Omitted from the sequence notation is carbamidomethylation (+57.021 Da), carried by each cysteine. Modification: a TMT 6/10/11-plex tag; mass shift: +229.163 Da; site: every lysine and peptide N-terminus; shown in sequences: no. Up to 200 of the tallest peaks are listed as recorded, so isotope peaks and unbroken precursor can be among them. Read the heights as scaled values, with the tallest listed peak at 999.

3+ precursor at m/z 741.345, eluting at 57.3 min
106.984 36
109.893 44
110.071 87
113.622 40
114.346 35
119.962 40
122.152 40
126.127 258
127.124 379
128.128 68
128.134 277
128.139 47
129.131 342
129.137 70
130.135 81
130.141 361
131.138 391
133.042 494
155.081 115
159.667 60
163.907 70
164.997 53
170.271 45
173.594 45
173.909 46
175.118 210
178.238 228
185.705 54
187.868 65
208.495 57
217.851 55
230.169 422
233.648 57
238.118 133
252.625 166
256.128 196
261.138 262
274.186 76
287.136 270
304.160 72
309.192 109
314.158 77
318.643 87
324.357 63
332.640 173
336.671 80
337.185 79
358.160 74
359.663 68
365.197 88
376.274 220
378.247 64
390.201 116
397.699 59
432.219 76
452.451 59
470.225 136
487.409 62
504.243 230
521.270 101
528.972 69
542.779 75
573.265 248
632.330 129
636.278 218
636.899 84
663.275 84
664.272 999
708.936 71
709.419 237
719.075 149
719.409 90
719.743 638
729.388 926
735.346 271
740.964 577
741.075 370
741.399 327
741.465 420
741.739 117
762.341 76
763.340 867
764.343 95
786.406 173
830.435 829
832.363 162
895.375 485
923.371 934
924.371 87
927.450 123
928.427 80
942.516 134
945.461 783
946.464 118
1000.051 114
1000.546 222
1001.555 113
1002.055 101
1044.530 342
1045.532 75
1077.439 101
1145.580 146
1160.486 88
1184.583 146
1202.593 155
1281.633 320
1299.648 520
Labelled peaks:
126.127 → reporter
127.124 → reporter
128.128 → reporter
128.134 → reporter
128.139 → reporter
129.131 → reporter
129.137 → reporter
130.135 → reporter
130.141 → reporter
131.138 → reporter
133.042 → C(cam) immonium
155.081 → PG internal
175.118 → y1
230.169 → tag ion
238.118 → PGT-H2O internal
256.128 → PGT internal
287.136 → y2-NH3
304.160 → y2
365.197 → y6 2+
390.201 → b1
432.219 → y3
470.225 → PGTVD internal
504.243 → b2
632.330 → y5
636.278 → a3
664.272 → b3
729.388 → y6
735.346 → parent-H2O 3+
763.340 → b4
764.343 → b4 M+1
830.435 → y7
895.375 → a5
923.371 → b5
924.371 → b5 M+1
927.450 → y8-H2O
928.427 → y8-NH3
945.461 → y8
946.464 → y8 M+1
1044.530 → y9
1045.532 → y9 M+1
1077.439 → b7
1145.580 → y10
1160.486 → b8-H2O
1184.583 → y11-H2O
1202.593 → y11
1281.633 → y12-H2O
1299.648 → y12
Candidates:
- CNCVCPGTVDTPSLQER 0.99
Formula: C86[13C]4H149N26[15N]O32S3; Theoretical neutral mass: 2221.0129 Da; Matched intensity: 64%; Protein: Dehydrogenase/reductase SDR family member 6 (BDH2, A0ABI8A0G2); Protein's organism: Felis catus; Measured neutral mass: 2221.013 Da

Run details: Source organism: Felis catus. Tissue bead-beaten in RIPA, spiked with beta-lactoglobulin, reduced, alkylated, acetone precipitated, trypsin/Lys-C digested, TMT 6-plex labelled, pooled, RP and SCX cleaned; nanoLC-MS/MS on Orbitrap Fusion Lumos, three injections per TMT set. The proteins had been digested by trypsin. Note that the instrument was Orbitrap Fusion Lumos.